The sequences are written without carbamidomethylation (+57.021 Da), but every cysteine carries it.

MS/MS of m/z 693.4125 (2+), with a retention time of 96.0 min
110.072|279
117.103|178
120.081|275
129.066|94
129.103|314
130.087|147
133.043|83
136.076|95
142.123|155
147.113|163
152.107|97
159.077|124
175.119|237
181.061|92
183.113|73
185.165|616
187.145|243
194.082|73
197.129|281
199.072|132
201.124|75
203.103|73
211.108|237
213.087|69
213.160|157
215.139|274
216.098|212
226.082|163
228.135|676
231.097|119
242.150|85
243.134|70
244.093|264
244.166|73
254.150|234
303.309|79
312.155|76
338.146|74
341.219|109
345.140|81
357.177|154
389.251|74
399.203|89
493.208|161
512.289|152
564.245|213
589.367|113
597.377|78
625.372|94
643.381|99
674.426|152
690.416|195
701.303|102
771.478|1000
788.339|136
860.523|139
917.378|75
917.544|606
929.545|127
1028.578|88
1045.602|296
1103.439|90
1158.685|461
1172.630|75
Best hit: VQLQGGITSITLR [99%]
Modified residues: none
Calculated monoisotopic mass: 1384.8038 Da
Precursor mass error: +4.8 ppm
Share of listed intensity explained: 28%
Bonds covered: 8 of 12
Protein match: Cilia- and flagella-associated protein 52 (Cfap52, Q5F201)
Residues: 287-299
Protein's organism: Mus musculus
Order not shown by the fragments: V1-Q2, G6-I7, S9-I10, T11-L12
Annotation: y1 at 175.119, b2-NH3 at 211.108, b2 at 228.135, b3 at 341.219, y3 at 389.251, y5 at 589.367, y6 at 690.416, y8 at 860.523, y9 at 917.544, y10-NH3 at 1028.578, y10 at 1045.602, y11 at 1158.685
Looks chimeric with: LTGADGTPPGFLLK, charge 2, m/z 693.88; its peaks: y1 at 147.113, b2 at 215.139, y6 at 674.426, y7 at 771.478, y9 at 929.545, y12 at 1172.630

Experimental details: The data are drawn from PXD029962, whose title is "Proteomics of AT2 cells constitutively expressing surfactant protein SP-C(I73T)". organism=Mus musculus. Sample conditions: strain: C57BL/6J; material: isolated lung alveolar type 2 cells; genotype: wild type (WT/CreERT). The digestion used trypsin. Which instrument and fragmentation? Q Exactive HF and HCD.